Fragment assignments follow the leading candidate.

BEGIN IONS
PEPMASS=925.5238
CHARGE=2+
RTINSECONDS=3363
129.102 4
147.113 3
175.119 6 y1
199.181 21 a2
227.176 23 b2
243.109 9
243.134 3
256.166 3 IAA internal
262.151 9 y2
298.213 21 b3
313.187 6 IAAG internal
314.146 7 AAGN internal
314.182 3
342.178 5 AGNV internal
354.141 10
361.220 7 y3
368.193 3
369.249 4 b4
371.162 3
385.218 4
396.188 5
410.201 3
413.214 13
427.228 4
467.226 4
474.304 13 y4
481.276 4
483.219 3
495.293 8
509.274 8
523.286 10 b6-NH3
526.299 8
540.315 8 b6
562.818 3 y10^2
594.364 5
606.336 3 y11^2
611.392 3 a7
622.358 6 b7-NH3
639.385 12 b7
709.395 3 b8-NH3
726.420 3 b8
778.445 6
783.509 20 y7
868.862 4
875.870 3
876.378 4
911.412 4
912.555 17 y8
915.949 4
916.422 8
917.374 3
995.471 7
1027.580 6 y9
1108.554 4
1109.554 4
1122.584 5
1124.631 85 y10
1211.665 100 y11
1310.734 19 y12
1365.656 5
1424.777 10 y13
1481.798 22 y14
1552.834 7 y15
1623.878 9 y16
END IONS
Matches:
#1 IIAAGNVSPDEPLVLVSR (confident)
Molecular formula: C82H140N22O26 | Calculated mass: 1849.0309 Da | Mass error: +1.2 ppm | Intensity explained: 74% | Bonds covered: 14 of 17 | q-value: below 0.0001 | From protein: 6-N-hydroxylaminopurine resistance protein (GPY51_12435, A0A6L9JNG6) | Protein positions: 147-164 | Residues whose order the peaks leave open: P12-V14
Likely also present: QNQLEQLAEQYDELK [z=2] - y1 147.113, b2 243.109, b3 371.162, y8 995.471, y9 1108.554, y11 1365.656

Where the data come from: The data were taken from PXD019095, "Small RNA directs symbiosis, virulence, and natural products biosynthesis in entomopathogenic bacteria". In terms of species, the sample is from Photorhabdus laumondii. Enzymatic digestion was performed using trypsin. The instrument used was Q Exactive.